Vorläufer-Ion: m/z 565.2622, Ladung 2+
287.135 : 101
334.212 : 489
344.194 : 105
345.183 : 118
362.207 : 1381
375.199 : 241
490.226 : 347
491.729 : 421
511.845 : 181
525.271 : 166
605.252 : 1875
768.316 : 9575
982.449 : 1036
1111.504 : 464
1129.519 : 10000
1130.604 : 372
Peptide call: FK(+86.04)YDDAER
Estimated probability: 90%
Formula: C50H72N12O18; Monoisotopic mass: 1128.5088 Da; Mass error: +1.0 ppm; Intensity explained: 96%; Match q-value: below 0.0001; Taxon: Mus musculus; Precursor neutral mass: 1128.510 Da; Order not shown by the fragments: A6-R8
Peak assignments: y2-NH3 = 287.14; a2 = 334.21; b2-H2O = 344.19; b2-NH3 = 345.18; b2 = 362.21; y3 = 375.20; y4 = 490.23; y7 2+ = 491.73; b3 = 525.27; y5 = 605.25; y6 = 768.32; y7 = 982.45; precursor = 1129.52

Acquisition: The biological source of the sample is Mus musculus. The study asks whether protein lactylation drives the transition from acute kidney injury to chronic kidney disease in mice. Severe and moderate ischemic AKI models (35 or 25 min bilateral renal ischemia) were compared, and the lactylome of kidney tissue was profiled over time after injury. The sample: material: kidney. Protein cleavage by trypsin. Analysis was carried out on timsTOF Pro. Fragment m/z values are singly charged equivalents where a charge could be assigned, and as recorded otherwise.